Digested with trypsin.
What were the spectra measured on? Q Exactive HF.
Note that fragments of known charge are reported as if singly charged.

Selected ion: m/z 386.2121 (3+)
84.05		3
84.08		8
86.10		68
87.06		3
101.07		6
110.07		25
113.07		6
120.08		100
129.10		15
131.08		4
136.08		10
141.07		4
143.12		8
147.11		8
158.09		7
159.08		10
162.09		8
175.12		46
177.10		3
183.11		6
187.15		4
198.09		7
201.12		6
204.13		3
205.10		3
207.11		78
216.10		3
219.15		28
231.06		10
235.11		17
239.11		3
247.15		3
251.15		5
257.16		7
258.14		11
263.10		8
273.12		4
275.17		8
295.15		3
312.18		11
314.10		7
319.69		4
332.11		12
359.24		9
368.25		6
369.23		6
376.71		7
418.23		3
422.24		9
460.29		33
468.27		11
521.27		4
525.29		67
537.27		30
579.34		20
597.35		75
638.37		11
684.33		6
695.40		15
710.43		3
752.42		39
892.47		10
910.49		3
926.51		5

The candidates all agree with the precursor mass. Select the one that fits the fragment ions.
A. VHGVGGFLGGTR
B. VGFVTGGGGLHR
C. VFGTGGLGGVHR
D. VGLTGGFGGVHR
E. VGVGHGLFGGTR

VFGTGGLGGVHR, labeled C. Counting the matched b and y ions gives 1 for A, 2 for B, 11 for C, 4 for D and 1 for E.

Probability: 99%
Identified fragments:
L/I immonium	86.10
H immonium	110.07
F immonium	120.08
int(GT-CO)	131.08
int(GT-H2O)	141.07
y(1)-NH3	158.09
int(GT)	159.08
y(1)	175.12
int(FG-CO)	177.10
int(GTG-H2O)	198.09
int(FG)	205.10
int(GTG)	216.10
a(2)	219.15
b(2)	247.15
int(GTGG)	273.12
y(2)-NH3	295.15
y(2)	312.18
y(6)++	319.69
y(8)++	376.71
y(9)-H2O++	418.23
y(4)	468.27
y(5)	525.29
y(6)	638.37
y(7)	695.40
y(8)	752.42
y(10)-H2O	892.47
y(10)	910.49